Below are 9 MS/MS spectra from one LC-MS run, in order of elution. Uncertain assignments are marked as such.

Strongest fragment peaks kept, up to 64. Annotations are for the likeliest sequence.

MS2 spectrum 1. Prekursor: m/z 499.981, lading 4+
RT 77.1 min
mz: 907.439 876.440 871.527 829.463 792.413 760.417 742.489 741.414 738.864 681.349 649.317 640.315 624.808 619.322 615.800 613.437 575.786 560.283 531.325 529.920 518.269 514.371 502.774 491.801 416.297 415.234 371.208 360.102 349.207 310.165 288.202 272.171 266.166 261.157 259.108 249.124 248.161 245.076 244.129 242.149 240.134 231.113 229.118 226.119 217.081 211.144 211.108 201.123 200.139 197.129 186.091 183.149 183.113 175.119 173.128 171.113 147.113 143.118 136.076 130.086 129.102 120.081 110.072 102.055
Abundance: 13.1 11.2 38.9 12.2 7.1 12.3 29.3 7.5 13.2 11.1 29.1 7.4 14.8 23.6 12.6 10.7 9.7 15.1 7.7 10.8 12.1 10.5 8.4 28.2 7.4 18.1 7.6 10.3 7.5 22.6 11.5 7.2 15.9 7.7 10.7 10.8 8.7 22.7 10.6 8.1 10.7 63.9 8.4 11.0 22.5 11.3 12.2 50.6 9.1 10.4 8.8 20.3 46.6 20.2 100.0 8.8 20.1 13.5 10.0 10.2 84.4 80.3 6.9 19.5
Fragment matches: y1 +R at 175.119, y2 +I at 288.202, y3 +K at 416.297, y4 +D at 531.325, y4(2+) at 266.166, y7 +TEN[+0.9840] at 876.440, y8(2+) +K at 502.774, y9(2+) +D at 560.283, y10(2+) +E at 624.808, y11(2+) +L at 681.349, y12(2+) +D at 738.864, y3-17(2+) at 200.139, y10-18(2+) at 615.800, b2-18 at 259.108, a1 at 102.055, a2 at 249.124, internal DED at 360.102, Imm-F at 120.081
Candidate peptides: {"EFDEDLEDKTEN[+0.9840]DKIR": "95%"}
PTMs: deamidation on N12
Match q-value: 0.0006

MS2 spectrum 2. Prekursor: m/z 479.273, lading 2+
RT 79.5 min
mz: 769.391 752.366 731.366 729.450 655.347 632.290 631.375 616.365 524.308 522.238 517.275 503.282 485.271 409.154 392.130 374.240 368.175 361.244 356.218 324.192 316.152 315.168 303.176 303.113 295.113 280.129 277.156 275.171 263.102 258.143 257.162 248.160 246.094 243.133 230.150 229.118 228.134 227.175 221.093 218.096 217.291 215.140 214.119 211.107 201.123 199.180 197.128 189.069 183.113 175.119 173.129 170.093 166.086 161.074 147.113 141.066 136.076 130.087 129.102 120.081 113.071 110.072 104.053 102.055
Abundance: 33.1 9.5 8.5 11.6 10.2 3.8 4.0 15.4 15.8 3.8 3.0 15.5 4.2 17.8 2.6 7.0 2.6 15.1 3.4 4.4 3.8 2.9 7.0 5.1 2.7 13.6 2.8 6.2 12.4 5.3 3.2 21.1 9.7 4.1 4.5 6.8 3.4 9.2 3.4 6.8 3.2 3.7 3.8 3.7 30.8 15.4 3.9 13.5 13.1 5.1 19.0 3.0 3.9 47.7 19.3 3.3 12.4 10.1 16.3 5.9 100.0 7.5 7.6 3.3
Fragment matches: y1 +R at 175.119, y2 +Q at 303.176, y4 +VD at 517.275, y5 +D at 632.290, y6 +V at 731.366, b2 +LL at 227.175, a2 at 199.180
Candidate peptides: {"LLVDVDQR": "70%", "VNIQDLQK": "5%"}

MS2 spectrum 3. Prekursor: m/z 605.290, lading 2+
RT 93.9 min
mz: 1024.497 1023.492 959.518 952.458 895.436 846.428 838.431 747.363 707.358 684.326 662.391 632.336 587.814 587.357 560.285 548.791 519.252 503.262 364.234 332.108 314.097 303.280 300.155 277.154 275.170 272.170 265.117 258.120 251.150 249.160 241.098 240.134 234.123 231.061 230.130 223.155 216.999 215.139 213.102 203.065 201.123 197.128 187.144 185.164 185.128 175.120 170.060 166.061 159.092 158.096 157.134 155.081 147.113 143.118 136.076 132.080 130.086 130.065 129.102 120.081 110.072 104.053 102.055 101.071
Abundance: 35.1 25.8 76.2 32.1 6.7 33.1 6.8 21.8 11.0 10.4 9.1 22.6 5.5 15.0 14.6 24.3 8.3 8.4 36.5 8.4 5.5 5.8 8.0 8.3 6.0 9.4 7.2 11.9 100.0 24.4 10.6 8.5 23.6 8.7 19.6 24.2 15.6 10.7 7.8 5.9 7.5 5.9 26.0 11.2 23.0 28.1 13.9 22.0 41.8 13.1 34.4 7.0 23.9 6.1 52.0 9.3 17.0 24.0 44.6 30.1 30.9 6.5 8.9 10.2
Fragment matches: y1 +K at 147.113, y2 +Q at 275.170, y4 +PM at 503.262, y5 +G at 560.285, y6 +F at 707.358, y8 +ST at 895.436, y9 +G at 952.458, y10 +A at 1023.492, b2 +WA at 258.120, y1-18 at 129.102, y1-17 at 130.086, a2 at 230.130, Imm-Q at 101.071, Imm-M at 104.053, Imm-F at 120.081, Imm-W at 159.092
Candidate peptides: {"WAGSTFGPMQK": "99%"}
PTMs: none
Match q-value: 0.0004

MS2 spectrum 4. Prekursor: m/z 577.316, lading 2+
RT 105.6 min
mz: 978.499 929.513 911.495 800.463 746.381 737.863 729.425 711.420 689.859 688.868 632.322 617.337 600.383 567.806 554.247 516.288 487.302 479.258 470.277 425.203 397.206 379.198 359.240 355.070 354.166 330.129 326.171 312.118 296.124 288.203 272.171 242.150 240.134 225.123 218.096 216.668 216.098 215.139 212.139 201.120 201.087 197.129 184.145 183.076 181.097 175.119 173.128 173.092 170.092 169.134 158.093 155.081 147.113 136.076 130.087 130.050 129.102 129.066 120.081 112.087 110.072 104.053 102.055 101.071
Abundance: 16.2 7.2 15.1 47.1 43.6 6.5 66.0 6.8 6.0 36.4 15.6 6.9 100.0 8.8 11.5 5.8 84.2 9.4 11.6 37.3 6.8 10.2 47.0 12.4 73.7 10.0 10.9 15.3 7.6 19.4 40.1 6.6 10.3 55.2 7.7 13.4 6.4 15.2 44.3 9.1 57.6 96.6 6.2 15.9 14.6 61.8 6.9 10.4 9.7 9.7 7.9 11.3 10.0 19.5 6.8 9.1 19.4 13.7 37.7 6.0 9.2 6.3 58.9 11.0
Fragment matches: y1 +R at 175.119, y2 +L at 288.203, y3 +A at 359.240, y4 +Q at 487.302, y5 +I at 600.383, y6 +E at 729.425, y7 +A at 800.463, y8 +E[-18.0106] at 911.495, b3 +EIE[-18.0106] at 354.166, b4 +A at 425.203, b5 +E at 554.247, y1-17 at 158.093, y4-17 at 470.277, y6-18 at 711.420, b2-18 at 225.123, a1 at 102.055, a2 at 215.139, a3 at 326.171, a4 at 397.206, internal E[-18.0106]A-28 at 155.081, internal AE-28 at 173.092, internal E[-18.0106]A at 183.076, internal AE at 201.087, internal IQ at 242.150, internal E[-18.0106]AE at 312.118, Imm-Q at 101.071, Imm-R-17 at 112.087
Candidate peptides: {"EIE[-18.0106]AEIQALR": "55%", "E[-18.0106]IEAEIQALR": "35%"}

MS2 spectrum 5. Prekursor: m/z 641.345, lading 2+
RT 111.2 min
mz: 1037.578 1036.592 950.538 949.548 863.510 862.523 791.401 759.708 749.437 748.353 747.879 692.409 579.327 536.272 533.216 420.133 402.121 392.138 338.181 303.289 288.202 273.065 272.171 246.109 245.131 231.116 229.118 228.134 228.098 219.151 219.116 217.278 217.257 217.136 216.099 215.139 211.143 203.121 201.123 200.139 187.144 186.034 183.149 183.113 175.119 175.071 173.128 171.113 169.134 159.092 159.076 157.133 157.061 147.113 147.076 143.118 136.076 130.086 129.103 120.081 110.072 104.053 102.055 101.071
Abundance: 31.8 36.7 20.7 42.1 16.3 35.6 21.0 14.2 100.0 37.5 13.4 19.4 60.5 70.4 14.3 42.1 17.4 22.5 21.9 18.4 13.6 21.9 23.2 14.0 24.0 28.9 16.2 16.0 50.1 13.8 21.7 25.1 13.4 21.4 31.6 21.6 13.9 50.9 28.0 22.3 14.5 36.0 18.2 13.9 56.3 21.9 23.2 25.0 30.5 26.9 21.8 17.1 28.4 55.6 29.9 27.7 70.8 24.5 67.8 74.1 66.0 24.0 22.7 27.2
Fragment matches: y1 +R at 175.119, y2 +Y at 338.181, y5 +GLA at 579.327, y6 +L at 692.409, y7 +G at 749.437, y8 +L at 862.523, y9 +S at 949.548, y10 +S at 1036.592, b2 +SS at 175.071, b3 +A at 246.109, b2-18 at 157.061, b3-18 at 228.098, a2 at 147.076, internal GLG at 228.134, Imm-Y at 136.076
Candidate peptides: {"SSASSLGLGLAYR": "99%"}
PTMs: none
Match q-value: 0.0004

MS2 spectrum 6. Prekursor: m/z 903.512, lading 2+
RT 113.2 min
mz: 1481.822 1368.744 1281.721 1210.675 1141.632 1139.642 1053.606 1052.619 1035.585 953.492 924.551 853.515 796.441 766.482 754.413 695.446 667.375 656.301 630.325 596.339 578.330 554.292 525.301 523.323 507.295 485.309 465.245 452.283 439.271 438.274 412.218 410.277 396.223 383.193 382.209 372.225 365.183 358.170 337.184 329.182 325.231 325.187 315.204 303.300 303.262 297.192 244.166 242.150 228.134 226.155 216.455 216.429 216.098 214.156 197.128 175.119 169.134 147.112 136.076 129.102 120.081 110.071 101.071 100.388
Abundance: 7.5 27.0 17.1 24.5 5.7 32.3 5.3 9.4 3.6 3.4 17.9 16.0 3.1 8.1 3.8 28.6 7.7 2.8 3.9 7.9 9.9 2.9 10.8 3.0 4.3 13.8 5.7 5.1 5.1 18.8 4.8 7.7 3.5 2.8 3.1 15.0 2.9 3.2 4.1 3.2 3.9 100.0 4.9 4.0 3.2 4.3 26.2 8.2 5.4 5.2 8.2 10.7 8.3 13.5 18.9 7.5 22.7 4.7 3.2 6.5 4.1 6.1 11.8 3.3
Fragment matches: y1 +K at 147.112, y2 +P at 244.166, y3 +A at 315.204, y4 +G at 372.225, y5 +L at 485.309, y7 +PI at 695.446, y8 +A at 766.482, y9 +S at 853.515, y10 +A at 924.551, y11 +Q at 1052.619, y12 +S at 1139.642, y13 +A at 1210.675, y14 +A at 1281.721, y15 +S at 1368.744, y16 +I at 1481.822, b2 +PV at 197.128, b3 +Q at 325.187, b4 +I at 438.274, b5 +S at 525.301, b6 +A at 596.339, b7 +A at 667.375, b8 +S at 754.413, b10 +QA at 953.492, y1-18 at 129.102, y2-18 at 226.155, y11-17 at 1035.585, y17-18(2+) at 796.441, b5-18 at 507.295, b6-18 at 578.330, a2 at 169.134, a3 at 297.192, a4 at 410.277, internal QI-28 at 214.156, internal SQ at 216.098, internal VQ at 228.134, internal QI at 242.150, internal QIS at 329.182, internal AASQ at 358.170, internal PILGA at 452.283, Imm-Q at 101.071
Candidate peptides: {"PVQISAASQASAPILGAPK": "99%"}
PTMs: none
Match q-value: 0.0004

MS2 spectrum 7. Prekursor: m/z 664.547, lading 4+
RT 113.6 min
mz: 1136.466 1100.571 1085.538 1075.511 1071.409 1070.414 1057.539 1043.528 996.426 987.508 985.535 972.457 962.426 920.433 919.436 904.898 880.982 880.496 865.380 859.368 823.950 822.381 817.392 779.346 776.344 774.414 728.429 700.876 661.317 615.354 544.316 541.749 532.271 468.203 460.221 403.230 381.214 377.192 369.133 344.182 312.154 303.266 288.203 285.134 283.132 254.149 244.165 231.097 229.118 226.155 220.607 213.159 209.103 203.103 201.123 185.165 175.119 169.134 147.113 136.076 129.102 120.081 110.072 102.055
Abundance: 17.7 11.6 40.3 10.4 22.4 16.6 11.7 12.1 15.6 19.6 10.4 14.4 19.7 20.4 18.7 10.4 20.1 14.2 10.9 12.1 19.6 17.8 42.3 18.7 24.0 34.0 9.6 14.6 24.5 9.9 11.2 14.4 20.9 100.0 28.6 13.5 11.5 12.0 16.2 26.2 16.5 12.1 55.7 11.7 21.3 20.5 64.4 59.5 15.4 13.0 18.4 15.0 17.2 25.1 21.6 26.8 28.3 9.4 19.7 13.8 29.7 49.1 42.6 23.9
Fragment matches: y1 +R at 175.119, y2 +I at 288.203, y3 +D at 403.230, y4 +E at 532.271, y5 +E at 661.317, y6 +D at 776.344, y10 at 1136.466, y15(2+) at 865.380, y17(2+) +DF at 996.426, b2 +HA at 209.103, b3 +C[+57.0215] at 369.133, b4 +V at 468.203, b5(2+) +P at 283.132, b7 +VD at 779.346, b16(2+) at 904.898, internal PVD at 312.154, Imm-E at 102.055, Imm-H at 110.072, Imm-F at 120.081
Candidate peptides: {"HAC[+57.0215]VPVDFEEVHVSSN[+0.9840]ADEEDIR": "90%"}
PTMs: carbamidomethylation on C3 and deamidation on N16
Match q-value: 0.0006

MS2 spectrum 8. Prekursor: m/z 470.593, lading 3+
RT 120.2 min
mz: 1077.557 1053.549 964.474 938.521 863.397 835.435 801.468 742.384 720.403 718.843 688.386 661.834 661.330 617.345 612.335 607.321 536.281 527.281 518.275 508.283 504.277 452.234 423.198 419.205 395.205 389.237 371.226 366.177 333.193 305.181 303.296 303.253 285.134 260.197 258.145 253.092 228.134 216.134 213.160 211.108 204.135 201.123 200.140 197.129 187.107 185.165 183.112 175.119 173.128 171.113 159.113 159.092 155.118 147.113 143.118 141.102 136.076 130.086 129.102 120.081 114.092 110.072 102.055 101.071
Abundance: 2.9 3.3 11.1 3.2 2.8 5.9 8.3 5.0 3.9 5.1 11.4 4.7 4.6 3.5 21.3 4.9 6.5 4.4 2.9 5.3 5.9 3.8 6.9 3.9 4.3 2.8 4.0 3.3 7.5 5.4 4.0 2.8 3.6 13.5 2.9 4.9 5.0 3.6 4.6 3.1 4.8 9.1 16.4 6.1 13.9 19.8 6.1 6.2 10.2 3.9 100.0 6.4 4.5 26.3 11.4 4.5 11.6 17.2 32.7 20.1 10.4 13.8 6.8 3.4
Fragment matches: y1 +K at 147.113, y2 +I at 260.197, y3 +E at 389.237, y5 +LD at 617.345, y6 +A at 688.386, y7 +L at 801.468, y8 +H at 938.521, y9 +D at 1053.549, y9(2+) at 527.281, y11(2+) +GI at 612.335, b2 +SV at 187.107, y1-18 at 129.102, y1-17 at 130.086, y3-18 at 371.226, y9-18(2+) at 518.275, a2 at 159.113, a3 at 216.134, internal GI-28 at 143.118, internal GI at 171.113, internal DH at 253.092, internal IDH at 366.177, internal GIDH at 423.198, Imm-E at 102.055, Imm-H at 110.072
Candidate peptides: {"SVGIDHLALDEIK": "99%"}
PTMs: none
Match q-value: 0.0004

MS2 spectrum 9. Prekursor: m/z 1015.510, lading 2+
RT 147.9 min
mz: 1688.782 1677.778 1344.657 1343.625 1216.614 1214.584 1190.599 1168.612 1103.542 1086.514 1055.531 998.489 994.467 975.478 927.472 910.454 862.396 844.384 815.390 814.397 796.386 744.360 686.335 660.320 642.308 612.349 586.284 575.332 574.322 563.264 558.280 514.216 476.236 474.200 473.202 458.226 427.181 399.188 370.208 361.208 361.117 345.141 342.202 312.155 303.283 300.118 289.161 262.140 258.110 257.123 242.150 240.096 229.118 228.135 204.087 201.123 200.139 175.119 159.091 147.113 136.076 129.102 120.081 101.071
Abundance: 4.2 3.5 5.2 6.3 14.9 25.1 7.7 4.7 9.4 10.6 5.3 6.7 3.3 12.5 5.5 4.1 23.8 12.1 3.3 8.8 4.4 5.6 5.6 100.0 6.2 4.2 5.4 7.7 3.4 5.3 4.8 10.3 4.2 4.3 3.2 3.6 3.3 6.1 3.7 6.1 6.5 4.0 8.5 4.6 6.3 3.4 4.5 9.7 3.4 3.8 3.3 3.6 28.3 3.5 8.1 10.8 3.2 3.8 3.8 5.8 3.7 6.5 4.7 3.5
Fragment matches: y1 +K at 147.113, y2 +D at 262.140, y3 +V at 361.208, y4 +D at 476.236, y5 +S at 563.264, y6 +P at 660.320, y7 +W[+15.9949] at 862.396, y8 +L at 975.478, y9 +Q at 1103.542, y10 +L at 1216.614, y11 +Q at 1344.657, y14 +SEQ at 1688.782, b2 +VE at 229.118, b3 +L at 342.202, b5 +SE at 558.280, b6 +Q at 686.335, b7 +Q at 814.397, b8 +L at 927.472, b9 +Q at 1055.531, b10 +L at 1168.612, y1-18 at 129.102, y4-18 at 458.226, y6-18 at 642.308, y7-18 at 844.384, y9-17 at 1086.514, b7-18 at 796.386, b8-17 at 910.454, a2 at 201.123, internal EQ-18 at 240.096, internal QL at 242.150, internal QQ at 257.123, internal EQ at 258.110, internal PSD at 300.118, internal SEQ at 345.141, internal QQL at 370.208, internal PSDV at 399.188, internal SEQQ at 473.202, internal PSDVD at 514.216, Imm-Q at 101.071, Imm-W at 159.091
Candidate peptides: {"VELSEQQLQLW[+15.9949]PSDVDK": "90%"}
PTMs: oxidation on W11
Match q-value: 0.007

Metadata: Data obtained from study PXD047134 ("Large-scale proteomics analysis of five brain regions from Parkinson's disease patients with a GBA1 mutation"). Source organism: Homo sapiens. The sample: material: brain tissue; clinical group: control. Enzyme: trypsin. Precursors were fragmented using HCD; instrument: Q Exactive HF.